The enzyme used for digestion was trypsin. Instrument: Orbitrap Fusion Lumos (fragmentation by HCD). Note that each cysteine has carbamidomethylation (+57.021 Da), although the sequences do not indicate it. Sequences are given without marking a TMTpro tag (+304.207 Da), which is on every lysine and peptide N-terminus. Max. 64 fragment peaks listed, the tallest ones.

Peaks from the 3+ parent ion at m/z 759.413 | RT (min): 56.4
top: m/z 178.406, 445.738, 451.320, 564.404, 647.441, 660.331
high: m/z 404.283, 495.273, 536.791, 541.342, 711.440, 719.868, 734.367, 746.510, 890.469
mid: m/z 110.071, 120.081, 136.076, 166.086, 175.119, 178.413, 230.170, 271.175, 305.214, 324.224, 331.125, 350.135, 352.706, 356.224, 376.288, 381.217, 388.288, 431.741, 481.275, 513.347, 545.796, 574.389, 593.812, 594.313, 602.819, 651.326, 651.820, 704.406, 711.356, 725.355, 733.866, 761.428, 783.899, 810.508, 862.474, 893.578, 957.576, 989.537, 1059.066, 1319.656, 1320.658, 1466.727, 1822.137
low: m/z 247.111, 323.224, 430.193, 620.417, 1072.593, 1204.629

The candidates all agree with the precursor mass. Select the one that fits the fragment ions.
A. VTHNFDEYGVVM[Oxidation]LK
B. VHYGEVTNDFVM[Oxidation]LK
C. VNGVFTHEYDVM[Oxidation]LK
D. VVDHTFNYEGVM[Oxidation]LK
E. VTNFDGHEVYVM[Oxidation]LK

B

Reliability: 0.99
Peak assignments:
451.320: y1
564.404: y2
711.440: y3
356.224: y3 2+
810.508: y4
957.576: y5
404.283: b1
541.342: b2
271.175: b2 2+
704.406: b3
352.706: b3 2+
761.428: b4
381.217: b4 2+
890.469: b5
445.738: b5 2+
989.537: b6
495.273: b6 2+
545.796: b7 2+
1204.629: b8
602.819: b8 2+
1319.656: b9
660.331: b9 2+
1466.727: b10
733.866: b10 2+
647.441: y3-CH4SO
324.224: y3-CH4SO 2+
746.510: y4-CH4SO
893.578: y5-CH4SO
536.791: b7-H2O 2+
593.812: b8-H2O 2+
651.326: b9-H2O 2+
651.820: b9-NH3 2+
725.355: b10-NH3 2+
376.288: a1
513.347: a2
862.474: a5
247.111: internal-VM[Oxidation]
331.125: internal-TND
350.135: internal-YGE
430.193: internal-VTND
110.071: imm H
120.081: imm F
136.076: imm Y
305.214: intact tag
594.313: b8-H2O 2+ iso1
1320.658: b9 iso1